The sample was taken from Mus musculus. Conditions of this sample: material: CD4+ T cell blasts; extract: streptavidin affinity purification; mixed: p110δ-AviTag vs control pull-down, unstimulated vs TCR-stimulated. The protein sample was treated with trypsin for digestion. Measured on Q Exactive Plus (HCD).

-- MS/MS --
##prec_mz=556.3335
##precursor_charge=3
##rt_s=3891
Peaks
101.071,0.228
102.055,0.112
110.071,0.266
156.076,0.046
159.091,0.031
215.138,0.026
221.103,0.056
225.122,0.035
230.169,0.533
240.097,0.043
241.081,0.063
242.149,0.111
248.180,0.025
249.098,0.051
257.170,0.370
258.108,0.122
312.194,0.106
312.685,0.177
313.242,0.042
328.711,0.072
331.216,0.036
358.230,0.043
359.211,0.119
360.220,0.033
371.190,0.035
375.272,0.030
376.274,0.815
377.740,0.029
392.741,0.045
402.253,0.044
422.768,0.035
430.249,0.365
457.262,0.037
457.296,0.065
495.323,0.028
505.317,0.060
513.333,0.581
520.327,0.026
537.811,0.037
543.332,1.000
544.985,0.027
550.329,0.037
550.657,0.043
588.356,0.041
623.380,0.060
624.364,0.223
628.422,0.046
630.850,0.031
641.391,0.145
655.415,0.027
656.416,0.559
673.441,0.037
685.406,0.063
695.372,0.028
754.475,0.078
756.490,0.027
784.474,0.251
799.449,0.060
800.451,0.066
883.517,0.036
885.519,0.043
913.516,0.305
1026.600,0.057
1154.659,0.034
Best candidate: [+229.1629]-EALIQELQHK[+229.1629] [99%]
Modifications: a TMT 6/10/11-plex tag on the N-terminus and a TMT 6/10/11-plex tag on K10
Chemical formula: C69[13C]8H129N17[15N]2O21
Precursor error: -2.0 ppm
Matched intensity: 83%
Backbone bonds with an ion: 9 of 9
Taxon: Mus musculus
Peak assignments:
m/z 376.274: y1
m/z 513.333: y2
m/z 257.170: y2^2+
m/z 641.391: y3
m/z 754.475: y4
m/z 377.740: y4^2+
m/z 883.517: y5
m/z 359.211: b1
m/z 430.249: b2
m/z 543.332: b3
m/z 656.416: b4
m/z 784.474: b5
m/z 913.516: b6
m/z 1026.600: b7
m/z 1154.659: b8
m/z 495.323: y2-H2O
m/z 623.380: y3-H2O
m/z 624.364: y3-NH3
m/z 312.685: y3-NH3^2+
m/z 331.216: a1
m/z 402.253: a2
m/z 628.422: a4
m/z 885.519: a6
m/z 550.329: prec-H2O^3+
m/z 550.657: prec-NH3^3+
m/z 240.097: int QE-H2O
m/z 242.149: int IQ
m/z 258.108: int QE
m/z 371.190: int IQE
m/z 101.071: Q immonium
m/z 102.055: E immonium
m/z 110.071: H immonium
m/z 230.169: whole tag